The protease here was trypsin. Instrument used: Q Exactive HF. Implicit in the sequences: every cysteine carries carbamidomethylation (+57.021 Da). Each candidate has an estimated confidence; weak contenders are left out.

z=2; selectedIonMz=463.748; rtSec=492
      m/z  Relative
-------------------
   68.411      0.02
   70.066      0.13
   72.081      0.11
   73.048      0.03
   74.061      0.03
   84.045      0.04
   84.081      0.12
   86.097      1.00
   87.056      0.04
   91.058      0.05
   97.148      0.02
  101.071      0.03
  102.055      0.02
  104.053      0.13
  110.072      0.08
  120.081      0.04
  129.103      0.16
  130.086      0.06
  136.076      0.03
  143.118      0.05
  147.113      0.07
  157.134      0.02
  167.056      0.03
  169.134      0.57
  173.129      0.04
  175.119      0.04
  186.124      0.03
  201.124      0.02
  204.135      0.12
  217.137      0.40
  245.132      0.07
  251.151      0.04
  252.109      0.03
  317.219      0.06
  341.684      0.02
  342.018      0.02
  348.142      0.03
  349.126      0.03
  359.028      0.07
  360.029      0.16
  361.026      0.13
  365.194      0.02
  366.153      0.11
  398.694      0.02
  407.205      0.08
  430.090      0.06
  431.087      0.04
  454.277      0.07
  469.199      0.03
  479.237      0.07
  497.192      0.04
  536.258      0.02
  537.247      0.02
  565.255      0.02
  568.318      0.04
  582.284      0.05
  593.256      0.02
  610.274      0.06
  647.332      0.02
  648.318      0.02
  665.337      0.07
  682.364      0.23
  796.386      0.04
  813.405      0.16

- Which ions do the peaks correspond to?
  y(1) +K (147.113); y(2) +G (204.135); y(3) +L (317.219); y(4) +H (454.277); y(5) +N (568.318); y(6) +N (682.364); y(6)(2+) (341.684); y(7) +M (813.405); y(7)(2+) (407.205); b(2) +LM (245.132); b(5) +NNH (610.274); y(1)-H2O (129.103); y(1)-NH3 (130.086); y(2)-H2O (186.124); y(6)-NH3 (665.337); y(7)-NH3(2+) (398.694); b(5)-NH3 (593.256); a(2) (217.137); a(5) (582.284); internal-HL (251.151); internal-NH (252.109); internal-NHL (365.194); internal-NNH (366.153); internal-NNHL (479.237); internal-MNNH (497.192); imm. K-NH3 (84.081); imm. L/I (86.097); imm. N (87.056); imm. M (104.053); imm. H (110.072)

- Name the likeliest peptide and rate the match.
  LMNNHLGK [firm]